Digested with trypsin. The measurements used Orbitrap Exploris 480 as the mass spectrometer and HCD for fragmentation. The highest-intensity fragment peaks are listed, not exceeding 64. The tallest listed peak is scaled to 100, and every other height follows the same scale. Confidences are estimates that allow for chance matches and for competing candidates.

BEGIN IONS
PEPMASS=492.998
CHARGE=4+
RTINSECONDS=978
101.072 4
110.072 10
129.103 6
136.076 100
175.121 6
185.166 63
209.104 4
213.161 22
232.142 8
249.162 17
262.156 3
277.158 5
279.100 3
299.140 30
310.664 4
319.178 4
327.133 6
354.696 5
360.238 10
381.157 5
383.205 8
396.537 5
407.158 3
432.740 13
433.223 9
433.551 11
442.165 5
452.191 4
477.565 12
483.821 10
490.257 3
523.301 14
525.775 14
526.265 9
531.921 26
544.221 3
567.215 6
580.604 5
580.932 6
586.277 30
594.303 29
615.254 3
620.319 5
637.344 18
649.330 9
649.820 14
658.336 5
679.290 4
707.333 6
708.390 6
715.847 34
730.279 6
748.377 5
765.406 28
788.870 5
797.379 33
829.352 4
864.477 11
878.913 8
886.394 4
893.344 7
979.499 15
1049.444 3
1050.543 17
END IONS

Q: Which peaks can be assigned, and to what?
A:
ion	m/z
immonium Q	101.072
immonium H	110.072
immonium Y	136.076
y1	175.121
a2	185.166
int(HA)	209.104
b2	213.161
y2	232.142
int(LY-CO)	249.162
y4^2	262.156
int(LY)	277.158
int(YD)	279.100
int(YY-CO)	299.140
y5-NH3^2	310.664
y5^2	319.178
int(YY)	327.133
y6^2	354.696
y3	360.238
int(DQH)	381.157
y7^2	383.205
y11^3	396.537
int(YDQ)	407.158
y8^2	432.740
int(YYD)	442.165
int(DQHA)	452.191
y13^3	477.565
y9^2	490.257
y4	523.301
y10^2	525.775
y14^3	531.921
int(YDQH)	544.221
y15^3	586.277
y11^2	594.303
y5-NH3	620.319
y5	637.344
y12-H2O^2	649.330
y12-NH3^2	649.820
y12^2	658.336
y13-NH3^2	707.333
y6	708.390
y13^2	715.847
y7-NH3	748.377
y7	765.406
y14-NH3^2	788.870
y14^2	797.379
y8	864.477
y15^2	878.913
y9	979.499
y10	1050.543

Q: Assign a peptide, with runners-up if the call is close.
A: VLYYDQHADVGANYKGR, probability 99%

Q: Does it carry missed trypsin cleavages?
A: Total missed: 1 (after K15).

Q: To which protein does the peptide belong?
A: Polyribonucleotide nucleotidyltransferase (pnp, A0A4V0YQN0, Solidesulfovibrio carbinolicus), residues 618 to 634.

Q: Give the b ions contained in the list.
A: b2.